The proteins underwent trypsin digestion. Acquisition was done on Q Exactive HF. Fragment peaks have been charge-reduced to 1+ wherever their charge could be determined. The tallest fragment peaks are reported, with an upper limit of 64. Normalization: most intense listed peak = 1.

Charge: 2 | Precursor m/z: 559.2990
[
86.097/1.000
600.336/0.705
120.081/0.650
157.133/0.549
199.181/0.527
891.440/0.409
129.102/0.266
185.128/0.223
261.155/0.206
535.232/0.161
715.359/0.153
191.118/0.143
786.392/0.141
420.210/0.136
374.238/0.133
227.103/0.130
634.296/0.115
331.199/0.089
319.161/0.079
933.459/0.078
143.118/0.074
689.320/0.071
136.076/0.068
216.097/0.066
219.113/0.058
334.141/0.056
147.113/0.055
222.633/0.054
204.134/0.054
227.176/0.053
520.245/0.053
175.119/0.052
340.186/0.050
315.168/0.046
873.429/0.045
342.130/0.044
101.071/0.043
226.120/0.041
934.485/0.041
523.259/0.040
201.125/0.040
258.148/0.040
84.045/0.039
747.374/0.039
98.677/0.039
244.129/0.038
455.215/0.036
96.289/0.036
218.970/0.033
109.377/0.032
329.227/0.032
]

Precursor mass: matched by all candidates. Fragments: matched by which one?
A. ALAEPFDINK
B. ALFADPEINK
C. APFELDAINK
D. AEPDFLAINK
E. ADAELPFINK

B
For the b and y ions, the match counts are 5 for A, 8 for B, 3 for C, 3 for D and 3 for E.

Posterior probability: 99%
Matched peaks: 84.045 = Imm-E-H2O; 86.097 = Imm-L/I; 120.081 = Imm-F; 129.102 = y1-H2O; 147.113 = y1; 157.133 = a2; 185.128 = b2; 191.118 = int(FA-CO); 219.113 = int(FA); 227.103 = int(PE); 244.129 = y2-NH3; 261.155 = y2; 334.141 = int(FAD); 340.186 = int(PEI); 342.130 = int(DPE); 374.238 = y3; 455.215 = int(DPEI); 600.336 = y5; 715.359 = y6; 786.392 = y7; 933.459 = y8